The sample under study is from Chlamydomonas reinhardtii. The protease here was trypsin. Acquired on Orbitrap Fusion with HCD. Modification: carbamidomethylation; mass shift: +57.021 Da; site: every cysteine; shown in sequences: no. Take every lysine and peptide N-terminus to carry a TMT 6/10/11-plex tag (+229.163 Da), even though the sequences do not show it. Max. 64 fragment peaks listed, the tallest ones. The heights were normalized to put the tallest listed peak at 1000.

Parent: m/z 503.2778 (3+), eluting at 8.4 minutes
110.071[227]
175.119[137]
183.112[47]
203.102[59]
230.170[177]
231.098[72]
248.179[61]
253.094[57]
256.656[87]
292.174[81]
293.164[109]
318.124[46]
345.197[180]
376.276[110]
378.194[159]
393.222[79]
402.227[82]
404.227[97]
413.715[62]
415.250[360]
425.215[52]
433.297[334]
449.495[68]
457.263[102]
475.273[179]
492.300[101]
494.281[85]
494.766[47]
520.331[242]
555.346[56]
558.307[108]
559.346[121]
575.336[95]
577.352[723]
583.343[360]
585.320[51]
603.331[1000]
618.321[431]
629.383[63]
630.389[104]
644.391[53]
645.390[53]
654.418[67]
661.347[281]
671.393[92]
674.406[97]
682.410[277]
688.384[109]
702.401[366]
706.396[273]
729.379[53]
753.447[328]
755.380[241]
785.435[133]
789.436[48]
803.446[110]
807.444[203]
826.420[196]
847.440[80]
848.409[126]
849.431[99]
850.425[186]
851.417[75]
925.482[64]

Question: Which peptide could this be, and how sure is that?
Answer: GQPAVAHDVATGR (confidence 99%)

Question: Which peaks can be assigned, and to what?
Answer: y(6)+ = 618.321, b(4)+ = 583.343, b(2)+ = 415.250, b(6)+ = 753.447, b(5)+ = 682.410, y(7)+ = 755.380, immonium H = 110.071, y(8)+ = 826.420, cleaved tag = 230.170, y(7)++ = 378.194, y(1)+ = 175.119, y(4)+ = 404.227, a(5)+ = 654.418, y(9)+ = 925.482, y(8)++ = 413.715, a(4)+ = 555.346